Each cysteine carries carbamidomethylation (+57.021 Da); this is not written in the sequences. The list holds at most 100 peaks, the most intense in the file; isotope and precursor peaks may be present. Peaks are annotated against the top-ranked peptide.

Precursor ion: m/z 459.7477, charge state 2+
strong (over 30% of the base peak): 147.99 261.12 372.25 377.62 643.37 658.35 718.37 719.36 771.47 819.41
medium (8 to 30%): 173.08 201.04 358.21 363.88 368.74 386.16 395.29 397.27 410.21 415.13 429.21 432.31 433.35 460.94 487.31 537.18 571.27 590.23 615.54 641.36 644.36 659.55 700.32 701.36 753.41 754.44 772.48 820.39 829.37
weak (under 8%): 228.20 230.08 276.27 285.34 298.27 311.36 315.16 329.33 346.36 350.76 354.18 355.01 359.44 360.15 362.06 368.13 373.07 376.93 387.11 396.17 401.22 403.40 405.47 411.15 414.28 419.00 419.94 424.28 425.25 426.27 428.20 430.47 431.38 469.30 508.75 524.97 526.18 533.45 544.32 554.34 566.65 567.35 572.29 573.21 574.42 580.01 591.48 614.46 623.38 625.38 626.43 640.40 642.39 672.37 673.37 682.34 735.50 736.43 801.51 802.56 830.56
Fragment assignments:
147.99 y1 +E
261.12 y2 +L
432.31 y4 +GN
590.23 y6 +GT
718.37 y7 +K
819.41 y8 +T
410.21 y8^2
201.04 b2 +VT
386.16 b4 +KG
487.31 b5 +T
544.32 b6 +G
658.35 b7 +N
771.47 b8 +L
414.28 y4-H2O
415.13 y4-NH3
573.21 y6-NH3
700.32 y7-H2O
701.36 y7-NH3
469.30 b5-H2O
640.40 b7-H2O
641.36 b7-NH3
753.41 b8-H2O
173.08 a2
358.21 a4 or y3-NH3
387.11 b4 M+1
642.39 b7-NH3 M+1
719.36 y7 M+1
772.48 b8 M+1
820.39 y8 M+1
Interpretation: VTKGTGNLE
ID confidence: 99%
Modifications: none
Formula: C38H67N11O15
Monoisotopic mass: 917.4818 Da
Explained intensity: 51%
Bond coverage: 8 of 8
Source protein: Uncharacterized protein C16H5.12c (SPBC16H5.12c, O42947)
Location: 534-542
Protein's organism: Schizosaccharomyces pombe
Measured neutral mass: 917.481 Da
Order not fixed by the main ion series: none

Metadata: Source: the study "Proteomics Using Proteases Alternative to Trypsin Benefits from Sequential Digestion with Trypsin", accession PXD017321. Source organism: Schizosaccharomyces pombe OY26. Sample conditions: strain: oy26; material: whole cell lysate; extract: in-gel digest with GluC. Protease for the digest: Glu-C. Fragmentation was carried out by CID, with LTQ Orbitrap Elite as the instrument. Fragments were measured at unit resolution, so match them within 0.5 m/z.